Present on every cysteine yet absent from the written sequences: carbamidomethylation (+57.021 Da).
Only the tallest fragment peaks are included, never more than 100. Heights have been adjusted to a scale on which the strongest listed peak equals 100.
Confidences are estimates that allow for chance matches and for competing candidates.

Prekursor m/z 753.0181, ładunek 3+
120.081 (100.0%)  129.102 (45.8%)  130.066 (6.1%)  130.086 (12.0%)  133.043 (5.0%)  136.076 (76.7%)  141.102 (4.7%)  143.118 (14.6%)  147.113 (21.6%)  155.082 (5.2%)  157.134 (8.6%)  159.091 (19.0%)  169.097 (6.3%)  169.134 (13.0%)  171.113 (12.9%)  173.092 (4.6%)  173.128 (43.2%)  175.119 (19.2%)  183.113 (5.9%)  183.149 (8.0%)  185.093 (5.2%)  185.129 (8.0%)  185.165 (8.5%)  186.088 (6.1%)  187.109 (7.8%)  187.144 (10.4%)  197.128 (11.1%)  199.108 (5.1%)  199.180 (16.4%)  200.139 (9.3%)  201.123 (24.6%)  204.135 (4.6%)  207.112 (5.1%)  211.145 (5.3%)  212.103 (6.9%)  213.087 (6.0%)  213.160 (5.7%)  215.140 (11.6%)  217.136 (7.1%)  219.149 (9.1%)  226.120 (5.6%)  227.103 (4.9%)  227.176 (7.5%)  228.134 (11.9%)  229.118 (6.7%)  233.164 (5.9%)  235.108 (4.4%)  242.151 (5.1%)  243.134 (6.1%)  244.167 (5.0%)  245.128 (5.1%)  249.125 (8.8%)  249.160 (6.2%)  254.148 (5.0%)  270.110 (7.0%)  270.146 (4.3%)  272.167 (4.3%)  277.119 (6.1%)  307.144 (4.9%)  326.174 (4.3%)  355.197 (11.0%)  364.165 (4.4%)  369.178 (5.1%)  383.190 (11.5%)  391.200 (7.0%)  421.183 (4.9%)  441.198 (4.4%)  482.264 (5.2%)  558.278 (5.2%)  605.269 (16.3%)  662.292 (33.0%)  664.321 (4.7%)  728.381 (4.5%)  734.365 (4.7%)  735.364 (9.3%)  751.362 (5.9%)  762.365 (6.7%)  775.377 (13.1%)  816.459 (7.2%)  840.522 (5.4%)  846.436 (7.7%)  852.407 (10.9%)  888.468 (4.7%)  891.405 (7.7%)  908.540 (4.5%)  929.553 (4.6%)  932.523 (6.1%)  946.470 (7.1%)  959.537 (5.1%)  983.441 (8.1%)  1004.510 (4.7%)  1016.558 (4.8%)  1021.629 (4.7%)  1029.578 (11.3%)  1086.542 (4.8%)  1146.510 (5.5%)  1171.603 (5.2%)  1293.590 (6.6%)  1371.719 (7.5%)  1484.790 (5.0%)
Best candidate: (pyro)-QGTLVNPDGVFYMTSNSATGSK
Certainty: 90%
Modifications: cyclisation to pyroglutamate on the N-terminus; Monoisotopic mass: 2256.0369 Da; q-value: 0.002; Order not shown by the fragments: Q1-T3, N6-V10, N16-S21
Fragment assignments: y1+ 147.11 | y7+ 664.32 | y8+ 751.36 | y9+ 852.41 | y10+ 983.44 | y11+ 1146.51 | y12+ 1293.59 | b3+ 270.11 | b4+ 383.19 | b5+ 482.26 | y1-H2O+ 129.10 | y1-NH3+ 130.09 | b10-H2O+ 946.47 | a4+ 355.20 | internal-PDGV 369.18 | immonium F 120.08 | immonium Y 136.08

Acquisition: Digestion: trypsin. Acquisition: HCD on Q Exactive HF.